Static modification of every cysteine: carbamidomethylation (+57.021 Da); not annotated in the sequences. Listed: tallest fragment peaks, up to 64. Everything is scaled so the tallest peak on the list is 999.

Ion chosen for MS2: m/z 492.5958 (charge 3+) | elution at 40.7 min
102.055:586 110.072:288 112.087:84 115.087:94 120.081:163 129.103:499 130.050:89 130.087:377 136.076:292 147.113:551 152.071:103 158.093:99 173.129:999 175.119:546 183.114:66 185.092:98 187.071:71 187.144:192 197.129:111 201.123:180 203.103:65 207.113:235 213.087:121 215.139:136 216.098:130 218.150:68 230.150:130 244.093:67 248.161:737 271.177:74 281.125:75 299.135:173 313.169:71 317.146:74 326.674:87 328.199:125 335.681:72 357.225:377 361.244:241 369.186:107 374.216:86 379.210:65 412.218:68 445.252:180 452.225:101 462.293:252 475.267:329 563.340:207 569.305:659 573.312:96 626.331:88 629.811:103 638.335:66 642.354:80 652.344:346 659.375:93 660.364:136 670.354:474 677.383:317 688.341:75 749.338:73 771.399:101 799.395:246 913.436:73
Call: SLRPDTENTTITK
Assignment confidence: 99%
Molecular formula: C61H106N18O24 | Calculated mass: 1474.7627 Da | Mass error: +1.9 ppm | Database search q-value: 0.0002 | Organism: Caenorhabditis elegans | Observed mass: 1474.766 Da | Order not fixed by the main ion series: S1-L2, P4-D5
Assignments:
173.13 → a2
248.16 → y2
569.31 → b5
102.06 → imm E
147.11 → y1
129.10 → y1-H2O
670.35 → b6
357.23 → b3
130.09 → y1-NH3
652.34 → b6-H2O
677.38 → y6
462.29 → y4
799.40 → b7
361.24 → y3
563.34 → y5
187.14 → int TI-CO
201.12 → b2
299.14 → int NTT-H2O
660.36 → y6-NH3
215.14 → int TI
216.10 → int NT
230.15 → y2-H2O
213.09 → int PD
197.13 → int TI-H2O
369.19 → int RPD
771.40 → a7
185.09 → int PD-CO
659.38 → y6-H2O
326.67 → b6-H2O²⁺
112.09 → imm R-NH3
642.35 → a6
317.15 → int NTT
913.44 → b8
335.68 → b6²⁺
244.09 → int EN
638.34 → y11²⁺
183.11 → b2-H2O
203.10 → int TT

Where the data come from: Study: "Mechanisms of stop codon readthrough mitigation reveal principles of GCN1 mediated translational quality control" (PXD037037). Species listed for the study: Caenorhabditis elegans and Homo sapiens. The protease used was trypsin. Acquisition details: instrument Q Exactive HF, fragmentation HCD.